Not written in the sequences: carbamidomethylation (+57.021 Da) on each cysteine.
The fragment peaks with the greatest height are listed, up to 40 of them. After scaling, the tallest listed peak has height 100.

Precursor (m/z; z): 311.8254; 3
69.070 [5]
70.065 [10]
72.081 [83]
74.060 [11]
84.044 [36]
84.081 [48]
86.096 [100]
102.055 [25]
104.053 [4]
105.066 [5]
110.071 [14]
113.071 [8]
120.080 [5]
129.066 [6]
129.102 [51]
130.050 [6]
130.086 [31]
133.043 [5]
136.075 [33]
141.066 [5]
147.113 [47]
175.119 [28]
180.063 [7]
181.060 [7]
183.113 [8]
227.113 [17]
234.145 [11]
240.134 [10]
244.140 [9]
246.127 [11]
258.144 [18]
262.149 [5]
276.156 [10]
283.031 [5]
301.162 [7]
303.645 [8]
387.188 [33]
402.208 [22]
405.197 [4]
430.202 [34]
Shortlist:
* SRGEVEEK (99%)
Mods: none | Mass error: -2.1 ppm | Intensity explained: 61% | Source protein: Pre-mRNA-splicing factor 38B (PRPF38B, Q5VTL8) | Location: 394-401 | Neutral mass: 932.454 Da | Order taken from the database: S1-R2
Peak labels: 72.081: V immonium | 74.060: y1^2 | 84.044: E-H2O immonium | 84.081: K-NH3 immonium | 102.055: E immonium | 129.102: y1-H2O | 130.086: y1-NH3 | 147.113: y1 | 227.113: b2-NH3 | 244.140: b2 | 258.144: y2-H2O | 276.156: y2 | 301.162: b3 | 387.188: y3-H2O | 402.208: a4 | 405.197: y3 | 430.202: b4

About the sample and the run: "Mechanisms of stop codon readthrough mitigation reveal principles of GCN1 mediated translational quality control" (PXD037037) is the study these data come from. Species in the dataset: Caenorhabditis elegans and Homo sapiens. The protease here was trypsin. Precursors were fragmented using HCD; instrument: Q Exactive HF.